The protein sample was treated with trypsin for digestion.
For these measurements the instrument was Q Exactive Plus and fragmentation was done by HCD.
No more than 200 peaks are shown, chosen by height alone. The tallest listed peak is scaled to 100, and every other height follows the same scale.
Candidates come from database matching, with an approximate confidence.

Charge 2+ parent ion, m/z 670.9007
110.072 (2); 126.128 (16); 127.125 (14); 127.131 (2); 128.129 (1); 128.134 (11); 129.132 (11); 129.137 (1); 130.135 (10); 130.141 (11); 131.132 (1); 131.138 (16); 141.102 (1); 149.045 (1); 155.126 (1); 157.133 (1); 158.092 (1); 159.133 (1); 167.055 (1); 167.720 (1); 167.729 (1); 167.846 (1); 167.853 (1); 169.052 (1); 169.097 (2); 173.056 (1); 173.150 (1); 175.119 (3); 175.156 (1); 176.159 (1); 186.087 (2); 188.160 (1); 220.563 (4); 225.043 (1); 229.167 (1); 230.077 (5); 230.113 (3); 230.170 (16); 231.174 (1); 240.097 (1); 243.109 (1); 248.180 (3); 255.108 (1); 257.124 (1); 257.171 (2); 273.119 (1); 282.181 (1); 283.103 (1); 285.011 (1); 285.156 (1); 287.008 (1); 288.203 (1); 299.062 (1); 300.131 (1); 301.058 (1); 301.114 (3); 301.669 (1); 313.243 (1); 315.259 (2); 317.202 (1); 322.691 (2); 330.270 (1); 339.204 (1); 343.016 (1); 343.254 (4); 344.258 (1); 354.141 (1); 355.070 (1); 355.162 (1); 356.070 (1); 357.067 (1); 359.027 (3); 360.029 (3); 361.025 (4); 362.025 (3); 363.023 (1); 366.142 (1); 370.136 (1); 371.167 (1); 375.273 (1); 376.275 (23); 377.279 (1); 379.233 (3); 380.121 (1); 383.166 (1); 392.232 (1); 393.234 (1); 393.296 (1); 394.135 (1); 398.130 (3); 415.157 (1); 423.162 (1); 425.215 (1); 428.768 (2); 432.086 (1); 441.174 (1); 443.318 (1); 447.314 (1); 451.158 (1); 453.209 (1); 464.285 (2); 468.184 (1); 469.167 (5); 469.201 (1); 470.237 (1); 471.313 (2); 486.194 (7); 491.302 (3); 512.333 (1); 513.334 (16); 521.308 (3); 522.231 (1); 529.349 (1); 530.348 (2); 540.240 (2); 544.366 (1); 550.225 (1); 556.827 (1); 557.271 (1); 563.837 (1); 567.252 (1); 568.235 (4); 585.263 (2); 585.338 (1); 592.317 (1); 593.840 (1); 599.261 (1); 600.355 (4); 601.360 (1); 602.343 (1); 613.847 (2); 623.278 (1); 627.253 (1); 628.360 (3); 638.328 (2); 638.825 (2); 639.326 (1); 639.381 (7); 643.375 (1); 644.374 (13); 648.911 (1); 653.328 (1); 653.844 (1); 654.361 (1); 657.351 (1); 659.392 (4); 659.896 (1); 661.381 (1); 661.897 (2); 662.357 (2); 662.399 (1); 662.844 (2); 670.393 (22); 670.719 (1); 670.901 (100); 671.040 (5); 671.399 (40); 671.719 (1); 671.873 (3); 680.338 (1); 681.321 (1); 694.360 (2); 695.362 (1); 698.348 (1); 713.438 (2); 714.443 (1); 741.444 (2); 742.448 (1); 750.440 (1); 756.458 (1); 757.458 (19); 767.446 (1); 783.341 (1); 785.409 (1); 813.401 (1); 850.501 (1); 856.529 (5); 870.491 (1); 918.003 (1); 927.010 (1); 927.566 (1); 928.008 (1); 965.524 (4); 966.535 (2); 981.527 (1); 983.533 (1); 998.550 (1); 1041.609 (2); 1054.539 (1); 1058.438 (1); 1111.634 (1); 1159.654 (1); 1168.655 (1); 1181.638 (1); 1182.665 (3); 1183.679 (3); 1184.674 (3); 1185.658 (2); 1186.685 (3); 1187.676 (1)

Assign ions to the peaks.
376.275  y1+
491.302  y2+
628.360  y3+
741.444  y4+
870.491  y5+
998.550  y6+
343.254  b1+
471.313  b2+
600.355  b3+
713.438  b4+
850.501  b5+
965.524  b6+
981.527  y6-NH3+
315.259  a1+
443.318  a2+
661.897  precursor-H2O++
670.901  precursor++
110.072  imm. H
230.170  intact tag
126.128  tag reporter
127.125  tag reporter
127.131  tag reporter
128.129  tag reporter
128.134  tag reporter
129.132  tag reporter
129.137  tag reporter
130.135  tag reporter
130.141  tag reporter
131.132  tag reporter
131.138  tag reporter
231.174  intact tag isotope
344.258  b1+ isotope
377.279  y1+ isotope
601.360  b3+ isotope
662.399  precursor-H2O++ isotope
671.399  precursor++ isotope
714.443  b4+ isotope
742.448  y4+ isotope
966.535  b6+ isotope

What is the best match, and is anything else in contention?
[+229.1629]-LQELHDK[+229.1629]
Chance of being right: 99%

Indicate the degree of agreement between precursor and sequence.
+0.2 ppm, based on a calculated m/z of 670.9005.

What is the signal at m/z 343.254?
Identity of m/z 343.254: b1+ - the first residue (L), charge 1+.

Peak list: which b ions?
b1, b2, b3, b4, b5 and b6.

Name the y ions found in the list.
y1, y2, y3, y4, y5 and y6.